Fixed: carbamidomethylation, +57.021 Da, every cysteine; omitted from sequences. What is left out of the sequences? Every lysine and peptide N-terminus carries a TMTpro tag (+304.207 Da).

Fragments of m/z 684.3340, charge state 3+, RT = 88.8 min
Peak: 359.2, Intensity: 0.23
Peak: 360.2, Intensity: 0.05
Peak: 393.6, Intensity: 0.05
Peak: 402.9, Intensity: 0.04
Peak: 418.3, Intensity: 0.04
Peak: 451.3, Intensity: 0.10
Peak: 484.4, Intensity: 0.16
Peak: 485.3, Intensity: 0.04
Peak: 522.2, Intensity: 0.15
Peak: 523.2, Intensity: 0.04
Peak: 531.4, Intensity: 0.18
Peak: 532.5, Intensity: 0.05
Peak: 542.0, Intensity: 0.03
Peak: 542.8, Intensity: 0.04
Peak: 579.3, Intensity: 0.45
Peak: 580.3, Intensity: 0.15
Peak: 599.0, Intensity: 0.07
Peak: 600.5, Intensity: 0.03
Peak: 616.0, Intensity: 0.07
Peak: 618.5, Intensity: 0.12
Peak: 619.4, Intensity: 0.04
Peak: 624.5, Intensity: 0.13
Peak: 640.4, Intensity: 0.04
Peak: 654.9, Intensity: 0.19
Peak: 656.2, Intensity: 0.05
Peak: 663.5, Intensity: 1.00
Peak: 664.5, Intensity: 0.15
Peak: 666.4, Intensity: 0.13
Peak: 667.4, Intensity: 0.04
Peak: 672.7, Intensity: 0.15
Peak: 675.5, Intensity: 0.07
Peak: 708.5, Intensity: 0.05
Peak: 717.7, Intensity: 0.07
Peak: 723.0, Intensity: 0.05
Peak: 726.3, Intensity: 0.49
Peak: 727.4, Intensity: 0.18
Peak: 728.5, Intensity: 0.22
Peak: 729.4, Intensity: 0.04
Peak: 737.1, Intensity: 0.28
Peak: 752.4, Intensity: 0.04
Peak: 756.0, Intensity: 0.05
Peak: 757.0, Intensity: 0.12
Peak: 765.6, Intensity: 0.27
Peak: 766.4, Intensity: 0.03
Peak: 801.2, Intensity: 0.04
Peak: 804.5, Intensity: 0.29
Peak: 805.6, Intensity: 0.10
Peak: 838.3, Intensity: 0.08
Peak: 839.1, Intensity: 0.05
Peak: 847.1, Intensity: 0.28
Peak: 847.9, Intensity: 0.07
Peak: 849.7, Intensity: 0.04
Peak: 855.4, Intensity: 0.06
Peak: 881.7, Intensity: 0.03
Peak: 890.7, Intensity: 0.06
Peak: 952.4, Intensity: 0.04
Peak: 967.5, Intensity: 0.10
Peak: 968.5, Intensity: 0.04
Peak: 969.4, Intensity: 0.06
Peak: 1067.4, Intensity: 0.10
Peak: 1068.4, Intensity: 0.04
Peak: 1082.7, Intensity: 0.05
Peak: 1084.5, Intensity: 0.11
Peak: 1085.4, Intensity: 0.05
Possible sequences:
  LISWYDNEFGYSN(-17.03)R, likely
Observed mass: 2049.980 Da
Peaks accounted for:
359.2	y3
522.2	y4
579.3	y5
726.3	y6
855.4	y7
969.4	y8
1084.5	y9
542.8	y9²⁺
624.5	y10²⁺
418.3	b1
531.4	b2
618.5	b3
804.5	b4
967.5	b5
484.4	b5²⁺
1082.7	b6
599.0	b7²⁺
663.5	b8²⁺
737.1	b9²⁺
765.6	b10²⁺
847.1	b11²⁺
952.4	y8-NH3
1067.4	y9-NH3
600.5	b3-H2O
360.2	y3+i
523.2	y4+i
532.5	b2+i
580.3	y5+i
619.4	b3+i
727.4	y6+i
805.6	b4+i
968.5	b5+i
1068.4	y9-NH3+i
1085.4	y9+i

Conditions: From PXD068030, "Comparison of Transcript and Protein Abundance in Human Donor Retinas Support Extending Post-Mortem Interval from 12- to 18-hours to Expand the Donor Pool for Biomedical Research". Sample from Homo sapiens. Recorded for this sample: material: retina (macular punch inferior to fovea); mixed in multiplex: post-mortem interval 12 h and 18 h, 7 donors; fraction: high pH fraction 30% acetonitrile. Protease: trypsin. MS/MS on Orbitrap Eclipse, fragmentation by CID. The fragment scans are low resolution (about ±0.5 m/z).